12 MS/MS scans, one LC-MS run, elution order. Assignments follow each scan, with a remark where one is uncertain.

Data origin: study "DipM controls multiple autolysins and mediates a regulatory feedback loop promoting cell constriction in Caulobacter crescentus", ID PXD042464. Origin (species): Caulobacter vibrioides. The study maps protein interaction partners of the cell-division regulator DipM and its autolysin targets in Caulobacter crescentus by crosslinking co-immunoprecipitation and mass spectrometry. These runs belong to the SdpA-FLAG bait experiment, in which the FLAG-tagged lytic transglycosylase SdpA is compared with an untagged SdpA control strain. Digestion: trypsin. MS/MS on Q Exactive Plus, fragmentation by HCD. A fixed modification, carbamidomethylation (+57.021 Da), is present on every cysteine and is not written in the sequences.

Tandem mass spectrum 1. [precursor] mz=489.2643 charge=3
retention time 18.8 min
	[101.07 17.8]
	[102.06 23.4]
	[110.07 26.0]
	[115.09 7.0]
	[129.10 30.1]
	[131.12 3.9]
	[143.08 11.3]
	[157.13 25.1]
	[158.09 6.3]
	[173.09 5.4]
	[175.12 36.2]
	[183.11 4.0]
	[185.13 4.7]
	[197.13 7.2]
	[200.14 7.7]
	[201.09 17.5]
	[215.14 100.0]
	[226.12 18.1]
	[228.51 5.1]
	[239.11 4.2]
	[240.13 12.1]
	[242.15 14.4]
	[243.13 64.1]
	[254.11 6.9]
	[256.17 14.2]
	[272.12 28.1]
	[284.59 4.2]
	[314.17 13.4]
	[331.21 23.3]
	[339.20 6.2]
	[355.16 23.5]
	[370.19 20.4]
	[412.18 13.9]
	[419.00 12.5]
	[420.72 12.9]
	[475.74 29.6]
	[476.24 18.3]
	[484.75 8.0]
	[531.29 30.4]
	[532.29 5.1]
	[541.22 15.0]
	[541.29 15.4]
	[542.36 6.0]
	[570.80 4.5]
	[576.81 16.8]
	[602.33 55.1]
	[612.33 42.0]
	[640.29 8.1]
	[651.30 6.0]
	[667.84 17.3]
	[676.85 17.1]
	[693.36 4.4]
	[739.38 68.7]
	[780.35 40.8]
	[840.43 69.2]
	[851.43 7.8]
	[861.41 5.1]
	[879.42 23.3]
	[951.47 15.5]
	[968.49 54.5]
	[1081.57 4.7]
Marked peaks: 175.12 y1, 331.21 y3, 531.29 y5, 602.33 y6, 739.38 y7, 370.19 y7^2, 840.43 y8, 420.72 y8^2, 968.49 y9, 484.75 y9^2, 1081.57 y10, 541.29 y10^2, 576.81 y11^2, 612.33 y12^2, 676.85 y13^2, 243.13 b2, 314.17 b3, 158.09 y1-NH3, 951.47 y9-NH3, 475.74 y9-H2O^2, 476.24 y9-NH3^2, 532.29 y10-H2O^2, 667.84 y13-H2O^2, 215.14 a2, 115.09 AA-CO internal, 143.08 AA internal, 157.13 AI-CO internal, 173.09 EA-CO internal, 185.13 AI internal, 201.09 EA internal, 239.11 TH internal, 242.15 IQ internal, 254.11 EAA-H2O internal, 256.17 AAI internal, 272.12 EAA internal, 101.07 Imm-Q, 102.06 Imm-E, 110.07 Imm-H
Possible sequences:
1. IEAAIQTHAAEGVR	0.99

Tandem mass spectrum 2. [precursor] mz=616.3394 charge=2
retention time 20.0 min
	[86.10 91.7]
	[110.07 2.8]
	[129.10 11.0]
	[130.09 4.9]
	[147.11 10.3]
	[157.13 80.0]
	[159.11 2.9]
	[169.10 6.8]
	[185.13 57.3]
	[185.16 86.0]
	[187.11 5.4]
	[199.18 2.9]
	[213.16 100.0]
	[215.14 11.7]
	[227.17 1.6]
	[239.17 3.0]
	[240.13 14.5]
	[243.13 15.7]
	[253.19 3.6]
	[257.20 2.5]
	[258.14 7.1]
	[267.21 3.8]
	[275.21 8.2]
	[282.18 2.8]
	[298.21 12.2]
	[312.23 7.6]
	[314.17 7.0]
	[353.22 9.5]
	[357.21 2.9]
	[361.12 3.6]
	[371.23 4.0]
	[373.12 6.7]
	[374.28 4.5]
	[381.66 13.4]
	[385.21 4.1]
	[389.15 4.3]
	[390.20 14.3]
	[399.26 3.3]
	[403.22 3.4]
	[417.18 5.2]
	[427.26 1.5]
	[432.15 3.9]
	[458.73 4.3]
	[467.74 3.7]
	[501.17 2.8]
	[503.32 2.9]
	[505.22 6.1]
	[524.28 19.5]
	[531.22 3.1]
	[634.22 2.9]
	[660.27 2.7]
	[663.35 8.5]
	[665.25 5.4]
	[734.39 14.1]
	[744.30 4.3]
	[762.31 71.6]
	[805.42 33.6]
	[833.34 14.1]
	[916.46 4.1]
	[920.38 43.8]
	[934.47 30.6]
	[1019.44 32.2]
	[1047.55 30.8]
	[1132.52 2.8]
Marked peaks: 147.11 y1, 275.21 y2, 374.28 y3, 503.32 y4, 663.35 y5, 734.39 y6, 805.42 y7, 403.22 y7^2, 934.47 y8, 467.74 y8^2, 1047.55 y9, 524.28 y9^2, 185.13 b2, 298.21 b3, 427.26 b4, 129.10 y1-H2O, 130.09 y1-NH3, 257.20 y2-H2O, 916.46 y8-H2O, 458.73 y8-H2O^2, 157.13 a2, 199.18 IL-CO internal, 215.14 LE-CO internal, 227.17 IL internal, 243.13 LE internal, 314.17 LEA internal, 357.21 EVK internal, 361.12 ACE internal, 385.21 LEAA internal, 389.15 CEV internal, 432.15 EAAC internal, 86.10 Imm-L/I
Possible sequences:
1. AILEAACEVKK	0.99
Probable co-eluting peptide: VLVSAPCDGADK, 2+, precursor 616.30. Ions: 213.16 b2, 312.23 b3, 390.20 y4, 399.26 b4, 505.22 y5, 665.25 y6, 762.31 y7, 833.34 y8, 920.38 y9, 1019.44 y10

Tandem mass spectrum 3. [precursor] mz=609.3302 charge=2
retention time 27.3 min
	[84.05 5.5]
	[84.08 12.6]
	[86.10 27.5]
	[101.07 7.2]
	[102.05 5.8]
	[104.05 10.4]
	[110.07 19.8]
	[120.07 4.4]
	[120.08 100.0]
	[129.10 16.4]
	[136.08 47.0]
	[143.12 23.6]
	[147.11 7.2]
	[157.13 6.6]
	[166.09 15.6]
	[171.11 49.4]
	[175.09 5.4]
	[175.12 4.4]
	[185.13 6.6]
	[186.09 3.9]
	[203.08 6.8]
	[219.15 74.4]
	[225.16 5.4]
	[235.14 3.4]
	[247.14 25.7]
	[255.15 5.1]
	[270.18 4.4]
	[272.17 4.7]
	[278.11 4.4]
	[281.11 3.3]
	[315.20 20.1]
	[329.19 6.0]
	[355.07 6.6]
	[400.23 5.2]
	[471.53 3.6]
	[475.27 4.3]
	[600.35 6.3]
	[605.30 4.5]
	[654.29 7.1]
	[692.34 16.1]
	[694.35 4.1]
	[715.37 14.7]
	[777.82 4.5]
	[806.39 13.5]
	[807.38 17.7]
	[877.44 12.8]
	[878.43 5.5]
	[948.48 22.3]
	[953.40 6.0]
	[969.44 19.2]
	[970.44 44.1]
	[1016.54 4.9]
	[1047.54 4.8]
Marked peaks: 147.11 y1, 315.20 y3, 877.44 y8, 948.48 y9, 1047.54 y10, 171.11 b2, 270.18 b3, 129.10 y1-H2O, 143.12 a2, 84.05 Imm-E-H2O, 84.08 Imm-K-NH3, 102.05 Imm-E, 120.08 Imm-F
Possible sequences:
1. VAVAANFTEPAK	0.90

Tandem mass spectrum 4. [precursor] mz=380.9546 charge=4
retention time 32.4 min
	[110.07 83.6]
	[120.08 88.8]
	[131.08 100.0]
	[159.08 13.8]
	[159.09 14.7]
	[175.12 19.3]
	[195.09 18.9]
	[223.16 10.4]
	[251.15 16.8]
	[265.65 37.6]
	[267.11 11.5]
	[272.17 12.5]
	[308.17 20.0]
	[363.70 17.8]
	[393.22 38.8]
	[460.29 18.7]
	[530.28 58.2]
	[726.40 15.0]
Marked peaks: 175.12 y1, 393.22 y3, 530.28 y4, 265.65 y4^2, 726.40 y6, 363.70 y6^2, 159.08 b2, 131.08 a2, 195.09 GH internal, 308.17 IGH internal, 110.07 Imm-H, 120.08 Imm-F
Possible sequences:
1. SAIGHLTDPVHFAR	0.90

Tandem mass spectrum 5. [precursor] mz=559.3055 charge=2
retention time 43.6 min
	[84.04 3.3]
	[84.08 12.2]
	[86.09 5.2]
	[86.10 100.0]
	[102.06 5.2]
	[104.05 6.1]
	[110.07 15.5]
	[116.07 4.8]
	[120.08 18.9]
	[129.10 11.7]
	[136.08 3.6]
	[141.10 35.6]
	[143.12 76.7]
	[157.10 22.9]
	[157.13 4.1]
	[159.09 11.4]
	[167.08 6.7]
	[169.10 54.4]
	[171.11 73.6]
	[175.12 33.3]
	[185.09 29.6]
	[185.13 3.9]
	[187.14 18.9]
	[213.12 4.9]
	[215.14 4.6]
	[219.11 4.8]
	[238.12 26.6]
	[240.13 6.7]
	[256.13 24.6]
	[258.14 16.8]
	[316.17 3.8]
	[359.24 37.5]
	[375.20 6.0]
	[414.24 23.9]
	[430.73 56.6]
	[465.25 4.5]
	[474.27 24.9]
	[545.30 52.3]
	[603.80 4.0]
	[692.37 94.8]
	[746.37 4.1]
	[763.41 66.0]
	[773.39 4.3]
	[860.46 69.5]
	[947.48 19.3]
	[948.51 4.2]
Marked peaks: 175.12 y1, 359.24 y3, 474.27 y4, 545.30 y5, 692.37 y6, 763.41 y7, 860.46 y8, 430.73 y8^2, 947.48 y9, 171.11 b2, 258.14 b3, 465.25 y9-H2O^2, 240.13 b3-H2O, 143.12 a2, 141.10 PA-CO internal, 157.10 SP-CO internal, 157.13 LA-CO internal, 167.08 SP-H2O internal, 169.10 PA internal, 185.09 SP internal, 185.13 LA internal, 219.11 AF internal, 238.12 SPA-H2O internal, 256.13 SPA internal, 316.17 PAF internal, 86.10 Imm-L/I, 120.08 Imm-F
Possible sequences:
1. GLSPAFADLAR	0.99

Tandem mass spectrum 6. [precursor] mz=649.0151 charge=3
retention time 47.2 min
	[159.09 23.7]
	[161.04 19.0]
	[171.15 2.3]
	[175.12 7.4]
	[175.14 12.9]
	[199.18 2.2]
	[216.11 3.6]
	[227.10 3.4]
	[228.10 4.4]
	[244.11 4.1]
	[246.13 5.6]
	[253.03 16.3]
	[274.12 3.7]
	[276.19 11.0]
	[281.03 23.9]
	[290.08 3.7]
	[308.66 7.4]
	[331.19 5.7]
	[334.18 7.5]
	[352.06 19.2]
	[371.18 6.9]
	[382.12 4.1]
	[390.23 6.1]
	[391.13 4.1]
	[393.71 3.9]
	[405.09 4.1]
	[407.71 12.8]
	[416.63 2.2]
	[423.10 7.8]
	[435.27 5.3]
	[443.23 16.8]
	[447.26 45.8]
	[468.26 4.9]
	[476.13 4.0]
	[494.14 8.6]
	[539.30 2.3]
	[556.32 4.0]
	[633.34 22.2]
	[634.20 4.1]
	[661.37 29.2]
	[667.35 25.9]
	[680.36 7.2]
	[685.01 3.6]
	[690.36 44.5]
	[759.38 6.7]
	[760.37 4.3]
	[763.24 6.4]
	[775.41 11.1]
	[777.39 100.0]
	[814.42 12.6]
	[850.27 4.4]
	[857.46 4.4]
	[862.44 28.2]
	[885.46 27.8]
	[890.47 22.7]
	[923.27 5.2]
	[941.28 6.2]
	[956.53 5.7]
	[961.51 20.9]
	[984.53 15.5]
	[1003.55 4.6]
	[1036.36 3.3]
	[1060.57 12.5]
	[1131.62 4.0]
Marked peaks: 175.12 y1, 435.27 y3, 661.37 y5, 331.19 y5^2, 775.41 y6, 862.44 y7, 961.51 y8, 1060.57 y9, 1131.62 y10, 468.26 b4, 539.30 b5, 667.35 b6, 334.18 b6^2, 814.42 b7, 407.71 b7^2, 885.46 b8, 443.23 b8^2, 984.53 b9, 857.46 a8, 956.53 a9
Possible sequences:
1. VRPDAQFAVVSNPEFLR	0.99

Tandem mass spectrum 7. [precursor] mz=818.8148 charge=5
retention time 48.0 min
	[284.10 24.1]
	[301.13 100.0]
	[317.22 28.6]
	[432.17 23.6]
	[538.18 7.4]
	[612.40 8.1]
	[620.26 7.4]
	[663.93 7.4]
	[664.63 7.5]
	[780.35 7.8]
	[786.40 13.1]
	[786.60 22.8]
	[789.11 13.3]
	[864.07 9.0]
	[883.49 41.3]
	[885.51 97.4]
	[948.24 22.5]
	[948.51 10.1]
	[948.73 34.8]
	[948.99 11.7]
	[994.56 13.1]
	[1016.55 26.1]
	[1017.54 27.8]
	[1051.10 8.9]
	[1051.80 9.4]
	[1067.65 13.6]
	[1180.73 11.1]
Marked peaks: 317.22 y3, 612.40 y6, 1067.65 y10, 1180.73 y11, 994.56 y19^2, 1051.10 y20^2, 301.13 b2, 432.17 b3
Possible sequences:
1. YHMGASSDREFDDNKVHLSLTANPSHLEIVNPVVIGK	0.60
2. anything else	0.40

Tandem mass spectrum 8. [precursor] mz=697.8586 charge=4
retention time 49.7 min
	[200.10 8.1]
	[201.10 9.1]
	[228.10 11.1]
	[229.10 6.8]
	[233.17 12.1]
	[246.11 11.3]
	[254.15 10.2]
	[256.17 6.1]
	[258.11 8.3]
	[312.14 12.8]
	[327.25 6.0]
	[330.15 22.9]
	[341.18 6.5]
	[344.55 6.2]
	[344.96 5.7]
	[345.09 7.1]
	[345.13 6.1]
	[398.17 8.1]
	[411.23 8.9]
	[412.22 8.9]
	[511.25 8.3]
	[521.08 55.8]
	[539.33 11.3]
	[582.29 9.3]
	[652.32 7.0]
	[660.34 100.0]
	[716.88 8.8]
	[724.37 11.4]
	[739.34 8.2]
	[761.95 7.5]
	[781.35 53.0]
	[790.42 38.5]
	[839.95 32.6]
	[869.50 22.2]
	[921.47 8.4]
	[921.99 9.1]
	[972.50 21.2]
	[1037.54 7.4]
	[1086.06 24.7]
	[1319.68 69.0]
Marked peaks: 781.35 y6, 1037.54 y8, 1319.68 y11, 660.34 y11^2, 716.88 y12^2, 790.42 y13^2, 839.95 y14^2, 921.47 y15^2, 1086.06 y18^2, 724.37 y18^3, 258.11 b3-H2O, 201.10 PM-CO internal, 229.10 PM internal, 246.11 TSG internal, 312.14 PMT-H2O internal, 330.15 PMT internal, 411.23 PANK internal, 511.25 TYVF internal, 539.33 PANKK internal, 739.34 PMTYVF internal
Possible sequences:
1. STSGTLAPMTYVFIPANKKPETCFK	0.90

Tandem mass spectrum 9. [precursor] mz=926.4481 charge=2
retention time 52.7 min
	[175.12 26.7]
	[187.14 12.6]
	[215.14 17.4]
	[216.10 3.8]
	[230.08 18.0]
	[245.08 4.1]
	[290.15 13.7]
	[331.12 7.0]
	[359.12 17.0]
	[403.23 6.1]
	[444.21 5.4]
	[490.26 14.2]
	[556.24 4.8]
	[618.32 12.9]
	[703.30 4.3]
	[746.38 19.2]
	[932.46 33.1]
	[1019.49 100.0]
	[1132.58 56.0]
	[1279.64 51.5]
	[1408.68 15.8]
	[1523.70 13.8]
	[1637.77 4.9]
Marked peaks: 175.12 y1, 290.15 y2, 403.23 y3, 490.26 y4, 618.32 y5, 746.38 y6, 932.46 y7, 1019.49 y8, 1132.58 y9, 1279.64 y10, 1408.68 y11, 1523.70 y12, 1637.77 y13, 215.14 b2, 444.21 b4, 187.14 a2, 216.10 TN internal, 230.08 ND internal, 245.08 DE internal, 331.12 TND internal, 359.12 NDE internal
Possible sequences:
1. LTNDEFLSWQQSIDR	0.99

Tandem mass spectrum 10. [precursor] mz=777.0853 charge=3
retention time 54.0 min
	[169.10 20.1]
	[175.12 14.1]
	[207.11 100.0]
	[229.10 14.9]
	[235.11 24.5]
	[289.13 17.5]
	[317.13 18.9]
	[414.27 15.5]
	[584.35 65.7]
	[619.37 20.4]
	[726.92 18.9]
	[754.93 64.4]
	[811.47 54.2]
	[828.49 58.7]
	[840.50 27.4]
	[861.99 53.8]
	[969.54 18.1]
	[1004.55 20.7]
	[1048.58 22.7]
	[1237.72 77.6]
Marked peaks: 175.12 y1, 584.35 y6, 840.50 y9, 969.54 y10, 754.93 y16^2, 811.47 y17^2, 861.99 y18^2, 1004.55 y21^2, 235.11 b2, 207.11 a2, 229.10 PM internal
Possible sequences:
1. AYSGPMTLGLQGALEAGKPLAAGR	0.90

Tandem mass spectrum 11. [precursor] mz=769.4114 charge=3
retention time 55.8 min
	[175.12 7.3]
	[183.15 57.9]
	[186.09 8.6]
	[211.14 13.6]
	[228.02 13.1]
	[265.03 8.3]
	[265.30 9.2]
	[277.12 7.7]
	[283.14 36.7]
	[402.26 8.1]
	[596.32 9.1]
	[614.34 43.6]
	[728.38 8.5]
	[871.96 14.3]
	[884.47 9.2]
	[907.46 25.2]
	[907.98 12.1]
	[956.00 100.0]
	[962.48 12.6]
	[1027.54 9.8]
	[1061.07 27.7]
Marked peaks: 175.12 y1, 402.26 y3, 614.34 y5, 1027.54 y10, 728.38 y14^2, 871.96 y17^2, 907.46 y18^2, 956.00 y19^2, 1061.07 y21^2, 186.09 b2, 283.14 b3, 596.32 y5-H2O, 183.15 PI-CO internal, 211.14 PI internal
Possible sequences:
1. NAPIPASSLSILDAAGVDPDRAR	0.90

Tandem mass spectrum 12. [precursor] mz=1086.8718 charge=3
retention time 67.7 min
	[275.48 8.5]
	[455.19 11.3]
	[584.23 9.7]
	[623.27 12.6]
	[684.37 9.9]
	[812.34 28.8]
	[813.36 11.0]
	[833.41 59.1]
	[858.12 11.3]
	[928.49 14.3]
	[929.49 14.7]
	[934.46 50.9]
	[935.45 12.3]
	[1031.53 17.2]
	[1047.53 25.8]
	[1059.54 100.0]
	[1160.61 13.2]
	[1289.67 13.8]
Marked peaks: 623.27 y5, 833.41 y7, 934.46 y8, 1289.67 y11, 684.37 b6, 928.49 b8, 1059.54 b9, 455.19 PGDNA internal, 584.23 PGDNAE internal, 929.49 b8 iso1
Possible sequences:
1. LREGVEMIMPGDNAELDVELITPIAM(ox)EEK	0.90